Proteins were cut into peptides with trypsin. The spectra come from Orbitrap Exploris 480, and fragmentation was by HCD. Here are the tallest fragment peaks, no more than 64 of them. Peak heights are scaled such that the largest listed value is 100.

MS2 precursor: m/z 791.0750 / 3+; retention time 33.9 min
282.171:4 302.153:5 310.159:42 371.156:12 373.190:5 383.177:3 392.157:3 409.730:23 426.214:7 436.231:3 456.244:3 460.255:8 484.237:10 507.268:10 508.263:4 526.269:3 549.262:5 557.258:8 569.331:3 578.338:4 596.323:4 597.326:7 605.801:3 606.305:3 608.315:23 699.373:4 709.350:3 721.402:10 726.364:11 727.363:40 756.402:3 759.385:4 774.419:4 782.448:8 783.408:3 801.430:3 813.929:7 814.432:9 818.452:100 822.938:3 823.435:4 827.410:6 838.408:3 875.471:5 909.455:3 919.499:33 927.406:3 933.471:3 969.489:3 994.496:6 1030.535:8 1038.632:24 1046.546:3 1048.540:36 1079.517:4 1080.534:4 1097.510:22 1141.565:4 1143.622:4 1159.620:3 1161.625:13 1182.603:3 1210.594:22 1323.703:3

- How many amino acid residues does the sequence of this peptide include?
  20 residues.

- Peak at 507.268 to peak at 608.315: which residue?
  Observed 101.047, residue mass 101.048, matched to threonine (T).

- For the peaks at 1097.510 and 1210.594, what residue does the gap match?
  The observed gap, 113.084, agrees with the residue mass of leucine or isoleucine (L/I), 113.084.

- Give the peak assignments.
  b3 = 302.153; int PSGE = 371.156; b4 = 373.190; y7^2+ = 409.730; int AK[+226.0776] = 426.214; y3 = 436.231; y8^2+ = 460.255; int PSGEI = 484.237; y4 = 507.268; b9^2+ = 549.262; int MAK[+226.0776] = 557.258; int PSGEII = 597.326; b10^2+ = 605.801; b10^2+ isotope = 606.305; y5 = 608.315; b5-18 = 709.350; y6 = 721.402; b5 = 727.363; y7-17 = 801.430; y15-18^2+ = 813.929; y15-18^2+ isotope = 814.432; y7 = 818.452; y15^2+ = 822.938; y15^2+ isotope = 823.435; y8 = 919.499; y9-18 = 1030.535; y9 = 1048.540; b9 = 1097.510; y10-18 = 1143.622; y10 = 1161.625; a10 = 1182.603; b10 = 1210.594

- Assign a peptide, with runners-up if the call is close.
  GLMAK[+226.0776]PSGEIIETPITANFR
Confidence: fairly confident, 90%
Other contenders: n/a

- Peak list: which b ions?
  b3, b4, b5, b9 and b10.